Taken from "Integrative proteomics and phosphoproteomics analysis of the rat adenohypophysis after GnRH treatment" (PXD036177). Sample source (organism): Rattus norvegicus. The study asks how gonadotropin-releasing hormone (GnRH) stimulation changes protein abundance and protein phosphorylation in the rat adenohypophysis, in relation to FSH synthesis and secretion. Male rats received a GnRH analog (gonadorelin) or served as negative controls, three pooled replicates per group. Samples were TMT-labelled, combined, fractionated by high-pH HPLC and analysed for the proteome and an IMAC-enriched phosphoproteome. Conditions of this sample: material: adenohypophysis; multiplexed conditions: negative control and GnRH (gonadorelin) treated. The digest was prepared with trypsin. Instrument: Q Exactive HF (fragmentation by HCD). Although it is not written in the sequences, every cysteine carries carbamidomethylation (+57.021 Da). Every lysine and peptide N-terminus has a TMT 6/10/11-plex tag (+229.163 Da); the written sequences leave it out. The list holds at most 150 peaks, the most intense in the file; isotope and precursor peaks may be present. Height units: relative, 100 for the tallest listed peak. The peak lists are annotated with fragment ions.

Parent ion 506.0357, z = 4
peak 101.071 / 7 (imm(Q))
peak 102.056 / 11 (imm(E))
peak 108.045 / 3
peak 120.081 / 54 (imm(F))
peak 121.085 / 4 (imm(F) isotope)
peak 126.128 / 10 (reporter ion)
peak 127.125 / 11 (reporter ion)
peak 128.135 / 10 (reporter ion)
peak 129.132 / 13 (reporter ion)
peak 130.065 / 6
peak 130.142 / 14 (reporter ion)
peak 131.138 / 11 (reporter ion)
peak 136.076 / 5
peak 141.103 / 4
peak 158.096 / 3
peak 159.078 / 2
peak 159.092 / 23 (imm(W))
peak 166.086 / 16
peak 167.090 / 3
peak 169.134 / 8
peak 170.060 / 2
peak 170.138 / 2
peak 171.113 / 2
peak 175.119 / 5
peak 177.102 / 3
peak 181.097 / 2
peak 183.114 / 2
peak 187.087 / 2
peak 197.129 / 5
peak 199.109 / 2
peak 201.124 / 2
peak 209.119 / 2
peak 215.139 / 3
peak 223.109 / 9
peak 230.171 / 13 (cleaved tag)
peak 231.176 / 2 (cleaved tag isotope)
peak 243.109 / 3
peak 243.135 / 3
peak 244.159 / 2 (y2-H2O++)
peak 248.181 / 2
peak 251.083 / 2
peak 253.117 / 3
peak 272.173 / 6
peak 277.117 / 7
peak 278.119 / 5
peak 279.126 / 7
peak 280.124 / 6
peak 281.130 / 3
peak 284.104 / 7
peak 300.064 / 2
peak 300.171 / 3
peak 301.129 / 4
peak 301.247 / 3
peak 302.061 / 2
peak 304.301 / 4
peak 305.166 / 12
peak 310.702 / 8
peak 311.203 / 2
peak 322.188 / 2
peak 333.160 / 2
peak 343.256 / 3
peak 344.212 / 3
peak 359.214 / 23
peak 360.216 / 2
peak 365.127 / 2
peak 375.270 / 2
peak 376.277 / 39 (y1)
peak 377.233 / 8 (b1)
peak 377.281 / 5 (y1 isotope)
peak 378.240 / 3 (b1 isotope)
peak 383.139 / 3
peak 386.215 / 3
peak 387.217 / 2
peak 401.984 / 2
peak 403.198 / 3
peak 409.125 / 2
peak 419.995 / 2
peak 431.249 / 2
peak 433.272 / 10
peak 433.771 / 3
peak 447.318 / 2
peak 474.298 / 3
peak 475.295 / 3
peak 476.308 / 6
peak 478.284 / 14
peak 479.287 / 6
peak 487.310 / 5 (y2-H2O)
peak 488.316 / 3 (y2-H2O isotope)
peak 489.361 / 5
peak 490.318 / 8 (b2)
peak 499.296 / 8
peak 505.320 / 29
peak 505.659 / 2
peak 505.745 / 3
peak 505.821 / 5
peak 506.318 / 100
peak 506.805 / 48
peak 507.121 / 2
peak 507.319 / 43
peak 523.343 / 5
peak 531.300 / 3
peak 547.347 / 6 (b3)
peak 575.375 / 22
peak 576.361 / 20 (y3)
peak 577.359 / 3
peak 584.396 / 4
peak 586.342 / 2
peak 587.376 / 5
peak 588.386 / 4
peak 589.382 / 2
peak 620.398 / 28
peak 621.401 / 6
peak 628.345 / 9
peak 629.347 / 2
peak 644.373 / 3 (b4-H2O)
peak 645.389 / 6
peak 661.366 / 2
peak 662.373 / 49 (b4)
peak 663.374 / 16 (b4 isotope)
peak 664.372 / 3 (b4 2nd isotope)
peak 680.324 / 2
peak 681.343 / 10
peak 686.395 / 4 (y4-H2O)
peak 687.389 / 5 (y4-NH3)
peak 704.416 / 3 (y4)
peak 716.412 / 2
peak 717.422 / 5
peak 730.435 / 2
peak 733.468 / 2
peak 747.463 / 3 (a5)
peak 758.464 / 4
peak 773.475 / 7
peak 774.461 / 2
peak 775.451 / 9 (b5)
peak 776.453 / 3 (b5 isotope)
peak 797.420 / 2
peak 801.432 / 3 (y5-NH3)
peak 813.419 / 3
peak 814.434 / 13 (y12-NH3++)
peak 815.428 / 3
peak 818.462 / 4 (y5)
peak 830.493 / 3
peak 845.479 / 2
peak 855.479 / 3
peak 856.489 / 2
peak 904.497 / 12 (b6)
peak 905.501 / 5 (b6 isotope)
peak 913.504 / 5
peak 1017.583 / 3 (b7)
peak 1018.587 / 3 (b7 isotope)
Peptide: FLGDIEIWNQAEK
Posterior probability: 99%
Could also be: none found
Modified residues: only the fixed ones; Chemical formula: C88[13C]8H147N19[15N]2O26; Matched intensity: 38%; Bonds covered: 11 of 12; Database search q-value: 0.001; Order not fixed by the main ion series: A11-E12